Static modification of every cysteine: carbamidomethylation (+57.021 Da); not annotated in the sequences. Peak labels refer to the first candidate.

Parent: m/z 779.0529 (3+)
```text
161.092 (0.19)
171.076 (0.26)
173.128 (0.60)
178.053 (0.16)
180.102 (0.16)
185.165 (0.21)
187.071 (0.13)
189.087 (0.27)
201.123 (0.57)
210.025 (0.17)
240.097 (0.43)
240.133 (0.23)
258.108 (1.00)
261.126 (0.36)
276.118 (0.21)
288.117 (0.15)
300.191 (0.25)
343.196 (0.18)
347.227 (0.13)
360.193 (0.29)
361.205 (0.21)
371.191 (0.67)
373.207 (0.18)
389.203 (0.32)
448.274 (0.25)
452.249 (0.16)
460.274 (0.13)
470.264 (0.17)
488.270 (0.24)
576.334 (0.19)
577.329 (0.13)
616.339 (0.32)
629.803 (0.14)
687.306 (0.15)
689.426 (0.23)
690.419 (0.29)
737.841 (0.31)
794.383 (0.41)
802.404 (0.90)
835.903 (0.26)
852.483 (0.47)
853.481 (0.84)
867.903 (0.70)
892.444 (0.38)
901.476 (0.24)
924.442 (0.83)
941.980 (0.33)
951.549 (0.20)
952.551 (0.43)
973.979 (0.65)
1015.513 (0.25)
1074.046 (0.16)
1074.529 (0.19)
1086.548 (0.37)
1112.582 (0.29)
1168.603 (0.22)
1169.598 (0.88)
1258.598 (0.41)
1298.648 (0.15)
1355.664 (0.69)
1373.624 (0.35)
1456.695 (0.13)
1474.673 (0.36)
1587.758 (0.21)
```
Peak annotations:
ion	m/z
y3	373.207
y5	616.339
y7	802.404
y8	901.476
y9	1015.513
y10	1086.548
y12	1258.598
y12²⁺	629.803
y13	1373.624
y14	1474.673
y14²⁺	737.841
y15	1587.758
y15²⁺	794.383
y16²⁺	867.903
y17²⁺	924.442
y18²⁺	973.979
b2	189.087
b3	276.118
b4	389.203
b5	488.270
y16-CH4SO²⁺	835.903
y17-CH4SO²⁺	892.444
y18-CH4SO²⁺	941.980
b2-H2O	171.076
b3-H2O	258.108
b4-H2O	371.191
b5-H2O	470.264
a2	161.092
a4	361.205
a5	460.274
internal DA	187.071
internal IM(+15.99)	261.126
internal SIV	300.191
internal VIM(+15.99)	360.193
Proposed sequence: STSIVIM(+15.99)LTDGDANVGESRPEK
Assignment confidence: confident
Formula: C96H163N27O38S
Calculated mass: 2334.1373 Da
Error: -0.2 ppm
Matched intensity: 58%
Bond coverage: 15 of 21
Measured neutral mass: 2334.137 Da
Further peaks fit a co-eluting peptide: VTGEGCVYLQTSLK, charge 2, m/z 777.90; its peaks: b2 201.123, y3 347.227, y4 448.274, y5 576.334, y7 852.483, y8 951.549, y10 1168.603

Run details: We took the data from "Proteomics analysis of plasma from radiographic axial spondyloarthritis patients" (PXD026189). Origin (species): Homo sapiens. The proteins underwent trypsin digestion. What were the spectra measured on? Q Exactive HF.